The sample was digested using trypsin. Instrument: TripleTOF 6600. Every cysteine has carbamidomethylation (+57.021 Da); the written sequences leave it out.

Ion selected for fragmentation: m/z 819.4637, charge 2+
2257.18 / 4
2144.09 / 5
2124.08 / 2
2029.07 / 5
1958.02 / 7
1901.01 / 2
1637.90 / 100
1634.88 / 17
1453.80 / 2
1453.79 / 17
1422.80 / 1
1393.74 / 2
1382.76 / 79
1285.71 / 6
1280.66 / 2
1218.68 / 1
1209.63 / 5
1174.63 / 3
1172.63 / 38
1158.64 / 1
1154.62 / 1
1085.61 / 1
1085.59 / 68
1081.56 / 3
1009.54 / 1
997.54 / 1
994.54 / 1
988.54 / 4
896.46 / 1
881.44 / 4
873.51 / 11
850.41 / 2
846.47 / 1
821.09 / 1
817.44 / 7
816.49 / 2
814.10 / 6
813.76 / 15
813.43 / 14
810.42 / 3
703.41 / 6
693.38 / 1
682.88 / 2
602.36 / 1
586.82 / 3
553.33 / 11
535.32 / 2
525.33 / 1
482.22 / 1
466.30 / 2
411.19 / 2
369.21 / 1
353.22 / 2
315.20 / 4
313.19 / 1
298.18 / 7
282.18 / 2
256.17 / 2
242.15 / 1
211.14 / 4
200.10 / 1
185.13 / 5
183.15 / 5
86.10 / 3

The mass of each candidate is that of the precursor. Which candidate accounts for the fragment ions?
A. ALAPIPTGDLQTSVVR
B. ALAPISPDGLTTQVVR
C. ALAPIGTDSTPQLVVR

Option B, ALAPISPDGLTTQVVR.

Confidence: 99%
Peaks accounted for:
| m/z | ion |
|---|---|
| 86.10 | imm(L/I) |
| 183.15 | internal PI-CO |
| 185.13 | b2 |
| 211.14 | internal PI |
| 256.17 | b3 |
| 282.18 | internal LAP |
| 298.18 | internal PIS |
| 353.22 | b4 |
| 369.21 | internal APIS |
| 466.30 | b5 |
| 535.32 | b6-H2O |
| 553.33 | b6 |
| 586.82 | y11++ |
| 602.36 | y5 |
| 682.88 | y13-H2O++ |
| 703.41 | y6 |
| 816.49 | y7 |
| 873.51 | y8 |
| 988.54 | y9 |
| 1085.59 | y10 |
| 1154.62 | y11-H2O |
| 1172.63 | y11 |
| 1285.71 | y12 |
| 1382.76 | y13 |
| 1453.80 | y14 |